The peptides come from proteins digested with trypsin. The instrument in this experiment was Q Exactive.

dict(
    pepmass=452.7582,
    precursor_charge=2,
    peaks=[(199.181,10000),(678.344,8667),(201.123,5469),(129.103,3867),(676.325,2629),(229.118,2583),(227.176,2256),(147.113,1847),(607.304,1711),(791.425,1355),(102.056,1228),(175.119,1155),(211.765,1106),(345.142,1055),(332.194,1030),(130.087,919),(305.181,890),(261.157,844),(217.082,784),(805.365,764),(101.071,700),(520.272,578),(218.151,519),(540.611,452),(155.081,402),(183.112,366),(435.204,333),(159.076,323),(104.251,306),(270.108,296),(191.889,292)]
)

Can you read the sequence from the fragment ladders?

The neutral mass calculated from the precursor m/z 452.7582 and charge 2+ is 903.502 Da.

y-ion series, C-terminus onward, starting at 19.018 (water plus a proton):
y1 147.113: +128.095 = K
y2 218.151: +71.038 = A
y3 305.181: +87.030 = S
y5 520.272: +215.091 = a gap (could be N + T, or Q + S, in either order)
y6 607.304: +87.032 = S
y7 678.344: +71.040 = A
y8 791.425: +113.081 = L/I
Mass difference, last y ion to MH+: 113.08 = L/I

Reading, N- to C-terminus: LLAS{215.091}SAK (unresolved stretches are given as masses). L is written for L/I.

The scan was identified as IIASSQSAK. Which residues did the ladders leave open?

SQ accounts for the 215.091 gap (calc. 215.091).
Its calculated mass is 903.503 Da, and the precursor gives 903.502.

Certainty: near certain
Matched peaks: a2 = 199.181; y7 = 678.344; y2-NH3 = 201.123; y1-H2O = 129.103; b2 = 227.176; y1 = 147.113; y6 = 607.304; y8 = 791.425; y1-NH3 = 130.087; y3 = 305.181; imm(Q) = 101.071; y5 = 520.272; y2 = 218.151; internal-AS = 159.076